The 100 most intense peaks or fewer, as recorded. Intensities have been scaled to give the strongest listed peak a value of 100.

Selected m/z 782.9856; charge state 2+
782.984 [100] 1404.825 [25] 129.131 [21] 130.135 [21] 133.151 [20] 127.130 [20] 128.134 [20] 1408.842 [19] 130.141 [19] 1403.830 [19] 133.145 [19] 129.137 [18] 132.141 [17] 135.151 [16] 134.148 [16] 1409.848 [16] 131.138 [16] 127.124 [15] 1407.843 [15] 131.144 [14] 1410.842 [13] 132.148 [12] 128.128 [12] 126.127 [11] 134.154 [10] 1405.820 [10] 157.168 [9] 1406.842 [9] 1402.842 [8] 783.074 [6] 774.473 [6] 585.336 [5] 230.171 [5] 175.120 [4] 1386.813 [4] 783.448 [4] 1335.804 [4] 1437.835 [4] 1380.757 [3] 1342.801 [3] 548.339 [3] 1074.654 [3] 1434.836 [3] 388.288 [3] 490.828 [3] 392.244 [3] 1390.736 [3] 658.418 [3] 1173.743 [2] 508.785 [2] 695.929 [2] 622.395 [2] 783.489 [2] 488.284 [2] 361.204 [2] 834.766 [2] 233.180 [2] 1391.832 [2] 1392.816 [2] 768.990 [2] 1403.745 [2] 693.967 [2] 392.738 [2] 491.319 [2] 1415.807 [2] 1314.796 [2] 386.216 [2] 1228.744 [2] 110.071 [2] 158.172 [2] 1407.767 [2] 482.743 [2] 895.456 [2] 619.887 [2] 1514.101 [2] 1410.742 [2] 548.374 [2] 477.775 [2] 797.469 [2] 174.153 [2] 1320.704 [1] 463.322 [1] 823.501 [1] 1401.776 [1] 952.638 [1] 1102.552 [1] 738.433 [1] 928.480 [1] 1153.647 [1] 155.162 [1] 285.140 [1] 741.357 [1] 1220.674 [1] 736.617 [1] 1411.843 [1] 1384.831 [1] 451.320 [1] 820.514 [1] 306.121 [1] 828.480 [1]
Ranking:
#1 (tmtpro)-SVGK(tmtpro)PALER (prob. 0.90)
Modifications: a TMTpro tag on the N-terminus and a TMTpro tag on K4 | Monoisotopic mass: 1563.9594 Da | Error: -1.7 ppm | Intensity explained: 48% | Bond coverage: 6 of 8 | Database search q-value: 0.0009 | Protein's organism: Homo sapiens | Order taken from the database: A6-E8
Marked peaks: 175.120 -> y1 | 488.284 -> y4 | 585.336 -> y5 | 1074.654 -> y7 | 1173.743 -> y8 | 392.244 -> b1 | 491.319 -> b2 | 548.339 -> b3 | 490.828 -> b4 2+ | 695.929 -> b8 2+ | 622.395 -> b7-H2O 2+ | 463.322 -> a2 | 774.473 -> precursor-NH3 2+ | 126.127 -> tag reporter | 127.124 -> tag reporter | 127.130 -> tag reporter | 128.128 -> tag reporter | 128.134 -> tag reporter | 129.131 -> tag reporter | 129.137 -> tag reporter | 130.135 -> tag reporter | 130.141 -> tag reporter | 131.138 -> tag reporter | 131.144 -> tag reporter | 132.141 -> tag reporter | 132.148 -> tag reporter | 133.145 -> tag reporter | 133.151 -> tag reporter | 134.148 -> tag reporter | 134.154 -> tag reporter | 135.151 -> tag reporter

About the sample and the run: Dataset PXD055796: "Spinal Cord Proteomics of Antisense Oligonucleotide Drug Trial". Sample source (organism): Homo sapiens. Recorded for this sample: run type: fraction series; material: spinal cord tissue; extract: high-pH reversed-phase peptide fraction; fraction: 06. The digesting enzyme was trypsin. Mass spectrometer Orbitrap Astral, fragmentation HCD.